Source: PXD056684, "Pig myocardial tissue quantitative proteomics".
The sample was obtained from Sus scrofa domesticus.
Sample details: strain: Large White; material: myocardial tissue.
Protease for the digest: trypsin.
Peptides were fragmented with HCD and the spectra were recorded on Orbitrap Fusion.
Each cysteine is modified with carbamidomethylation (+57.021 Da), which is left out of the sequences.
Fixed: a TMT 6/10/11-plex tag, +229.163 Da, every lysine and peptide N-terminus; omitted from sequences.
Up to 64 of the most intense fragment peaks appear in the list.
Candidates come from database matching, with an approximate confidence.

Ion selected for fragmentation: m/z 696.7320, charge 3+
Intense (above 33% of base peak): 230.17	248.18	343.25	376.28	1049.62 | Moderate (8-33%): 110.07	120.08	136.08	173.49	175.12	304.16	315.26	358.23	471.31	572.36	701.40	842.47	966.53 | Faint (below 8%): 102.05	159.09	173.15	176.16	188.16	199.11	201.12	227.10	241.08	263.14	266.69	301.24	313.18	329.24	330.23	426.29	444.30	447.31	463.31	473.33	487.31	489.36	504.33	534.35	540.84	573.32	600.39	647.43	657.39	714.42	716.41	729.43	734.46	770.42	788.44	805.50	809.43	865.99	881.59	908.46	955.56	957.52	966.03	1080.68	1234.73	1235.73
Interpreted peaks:
- y1+, 175.12
- y2++, 266.69
- y10++, 716.41
- y12++, 865.99
- b1+, 358.23
- b2+, 471.31
- b3+, 657.39
- b4+, 714.42
- b5+, 842.47
- b6+, 955.56
- a1+, 330.23
- imm(E), 102.05
- imm(W), 159.09
- whole tag, 230.17
Call: QLWGQLIEETEKR - 0.90
PTMs: only the fixed ones
Calculated monoisotopic mass: 2087.1781 Da
Precursor error: -1.9 ppm
Explained intensity: 28%
Cleavages seen: 8 of 12
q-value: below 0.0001
Another precursor seems to contribute: IPFASIASK [z=2] - y1+ 376.28, y2+ 463.31, y3+ 534.35, y4+ 647.43, y5+ 734.46, y6+ 805.50, y8+ 1049.62